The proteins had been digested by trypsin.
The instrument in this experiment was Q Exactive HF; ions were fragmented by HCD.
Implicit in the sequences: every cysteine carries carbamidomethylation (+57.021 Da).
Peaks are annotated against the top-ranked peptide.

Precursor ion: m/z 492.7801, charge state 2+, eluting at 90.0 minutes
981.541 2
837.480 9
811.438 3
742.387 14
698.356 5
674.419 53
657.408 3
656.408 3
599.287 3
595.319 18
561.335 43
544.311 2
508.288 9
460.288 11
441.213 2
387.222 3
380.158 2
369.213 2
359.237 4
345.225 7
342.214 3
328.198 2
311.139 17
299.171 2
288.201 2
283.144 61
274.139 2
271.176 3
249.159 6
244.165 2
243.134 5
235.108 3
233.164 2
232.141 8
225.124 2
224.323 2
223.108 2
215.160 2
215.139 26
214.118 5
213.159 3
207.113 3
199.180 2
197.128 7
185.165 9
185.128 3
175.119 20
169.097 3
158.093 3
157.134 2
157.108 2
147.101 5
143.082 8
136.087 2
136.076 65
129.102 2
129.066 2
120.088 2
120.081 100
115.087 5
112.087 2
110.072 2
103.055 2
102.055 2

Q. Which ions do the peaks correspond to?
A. 175.119 y1 +R, 288.201 y2 +L, 359.237 y3 +A, 460.288 y4 +T, 561.335 y5 +T, 674.419 y6 +I, 837.480 y7 +Y, 311.139 b2 +FY, 157.108 y1-H2O, 158.093 y1-NH3, 271.176 y2-NH3, 342.214 y3-NH3, 544.311 y5-NH3, 656.408 y6-H2O, 283.144 a2, 157.134 int(AL-CO), 185.128 int(AL), 197.128 int(IT-H2O), 215.139 int(IT), 274.139 int(TTA), 387.222 int(ITTA), 112.087 imm R-NH3, 120.081 imm F, 136.076 imm Y

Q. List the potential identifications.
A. FYITTALR
Certainty: secure

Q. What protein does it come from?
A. AAA+ ATPase domain-containing protein (CHLRE_02g107050v5, A0A2K3E2P7), residues 3208 to 3215.

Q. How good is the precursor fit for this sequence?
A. Theoretical m/z 492.7793; mass error +1.7 ppm.

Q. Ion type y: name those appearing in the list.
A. y1, y2, y3, y4, y5, y6 and y7.